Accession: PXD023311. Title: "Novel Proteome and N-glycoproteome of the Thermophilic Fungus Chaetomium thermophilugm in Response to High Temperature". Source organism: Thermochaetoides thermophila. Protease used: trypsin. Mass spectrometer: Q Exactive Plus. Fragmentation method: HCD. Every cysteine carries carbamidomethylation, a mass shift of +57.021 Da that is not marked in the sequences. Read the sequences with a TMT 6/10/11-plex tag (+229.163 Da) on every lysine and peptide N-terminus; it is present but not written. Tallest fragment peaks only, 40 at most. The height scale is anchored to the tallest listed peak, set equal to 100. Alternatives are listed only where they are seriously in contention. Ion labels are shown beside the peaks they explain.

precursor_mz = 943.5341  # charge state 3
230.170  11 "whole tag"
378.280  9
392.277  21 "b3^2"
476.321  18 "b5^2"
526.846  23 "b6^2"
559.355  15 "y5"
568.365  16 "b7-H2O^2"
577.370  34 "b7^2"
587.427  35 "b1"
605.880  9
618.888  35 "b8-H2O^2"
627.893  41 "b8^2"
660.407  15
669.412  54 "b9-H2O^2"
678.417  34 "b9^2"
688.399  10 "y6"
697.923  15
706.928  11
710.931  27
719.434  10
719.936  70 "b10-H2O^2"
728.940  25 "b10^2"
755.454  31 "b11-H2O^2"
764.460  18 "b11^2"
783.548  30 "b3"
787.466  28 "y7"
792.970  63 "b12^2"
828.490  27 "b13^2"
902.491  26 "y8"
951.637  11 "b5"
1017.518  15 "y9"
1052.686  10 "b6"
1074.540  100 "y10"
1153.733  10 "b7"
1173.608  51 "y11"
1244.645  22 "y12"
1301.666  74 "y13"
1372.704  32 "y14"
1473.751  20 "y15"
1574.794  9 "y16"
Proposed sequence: KPVPATTTTTAGAVGDDVESILAR
ID confidence: 90%
Modifications: only the fixed ones | Monoisotopic mass: 2827.5697 Da | Precursor error: +3.8 ppm | Cleavages seen: 17 of 23 | From protein: MICOS complex subunit MIC60 (CTHT_0073820, G0SHY5) | Protein positions: 608-631 | Taxon: Chaetomium thermophilum